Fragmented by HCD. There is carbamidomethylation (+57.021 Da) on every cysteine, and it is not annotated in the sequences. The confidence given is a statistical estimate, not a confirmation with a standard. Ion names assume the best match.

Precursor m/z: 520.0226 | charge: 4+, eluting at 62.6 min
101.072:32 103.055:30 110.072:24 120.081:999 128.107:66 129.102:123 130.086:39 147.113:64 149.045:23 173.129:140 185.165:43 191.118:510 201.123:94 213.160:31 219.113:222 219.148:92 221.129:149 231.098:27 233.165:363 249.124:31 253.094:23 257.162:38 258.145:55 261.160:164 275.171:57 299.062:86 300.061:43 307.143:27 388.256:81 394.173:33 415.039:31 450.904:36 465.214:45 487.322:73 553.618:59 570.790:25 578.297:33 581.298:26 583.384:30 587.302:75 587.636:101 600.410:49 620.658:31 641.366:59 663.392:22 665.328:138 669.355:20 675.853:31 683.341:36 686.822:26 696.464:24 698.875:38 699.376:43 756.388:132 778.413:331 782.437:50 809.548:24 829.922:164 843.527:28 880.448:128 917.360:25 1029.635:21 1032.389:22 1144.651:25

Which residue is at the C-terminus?
K (lysine).

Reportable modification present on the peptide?
Modifications to report: none.

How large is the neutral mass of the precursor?
Subtract 1.00728 from the m/z and multiply the result by 4: 2076.061 Da.

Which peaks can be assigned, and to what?
  147.11 y1
  275.17 y2
  388.26 y3
  487.32 y4
  600.41 y5
  843.53 y7
  1029.64 y9
  1144.65 y10
  641.37 y11^2
  698.88 y12^2
  756.39 y13^2
  829.92 y14^2
  553.62 y14^3
  880.45 y15^2
  587.30 y15^3
  669.36 y17^3
  219.11 b2
  129.10 y1-H2O
  130.09 y1-NH3
  257.16 y2-H2O
  258.15 y2-NH3
  583.38 y5-NH3
  191.12 a2
  173.13 int(VT-CO)
  185.17 int(IV-CO)
  201.12 int(VT)
  213.16 int(IV)
  221.13 int(TF-CO)
  249.12 int(TF)
  253.09 int(DH)
  101.07 immonium Q
  110.07 immonium H
  120.08 immonium F
  587.64 y15^3 13C
  699.38 y12^2 13C

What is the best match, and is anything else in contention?
AFVTFDDHDSVDKIVIQK, 99%
Probable co-eluting peptide: FILSLASCK, charge 2, m/z 519.79; its peaks: b2 261.16, y2 307.14, y3 394.17, y4 465.21, y5 578.30, y6 665.33, y7 778.41